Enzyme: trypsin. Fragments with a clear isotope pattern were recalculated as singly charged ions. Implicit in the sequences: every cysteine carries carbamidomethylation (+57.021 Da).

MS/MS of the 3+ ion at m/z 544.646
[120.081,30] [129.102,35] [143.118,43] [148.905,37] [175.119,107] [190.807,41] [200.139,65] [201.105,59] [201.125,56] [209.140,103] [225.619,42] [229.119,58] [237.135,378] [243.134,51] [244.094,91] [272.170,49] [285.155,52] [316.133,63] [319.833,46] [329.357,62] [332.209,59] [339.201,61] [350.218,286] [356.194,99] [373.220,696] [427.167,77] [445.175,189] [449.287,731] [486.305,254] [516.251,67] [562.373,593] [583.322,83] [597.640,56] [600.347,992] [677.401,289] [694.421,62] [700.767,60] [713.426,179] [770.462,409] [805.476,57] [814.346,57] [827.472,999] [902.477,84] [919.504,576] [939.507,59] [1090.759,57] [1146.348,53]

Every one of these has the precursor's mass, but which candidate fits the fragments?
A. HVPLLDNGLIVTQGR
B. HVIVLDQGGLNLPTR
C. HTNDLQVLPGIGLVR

It is B, HVIVLDQGGLNLPTR.

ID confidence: confident
Ions assigned:
175.12  y1
201.13  int LD-28
209.14  a2
229.12  int LD
237.14  b2
244.09  int DQ
285.16  int GLN
332.21  b3-18
339.20  b6^2
350.22  b3
356.19  y3-17
373.22  y3
449.29  b4
486.31  y4
562.37  b5
583.32  y5-17
600.35  y5
677.40  b6
713.43  y6
770.46  y7
827.47  y8
902.48  b9-17
919.50  b9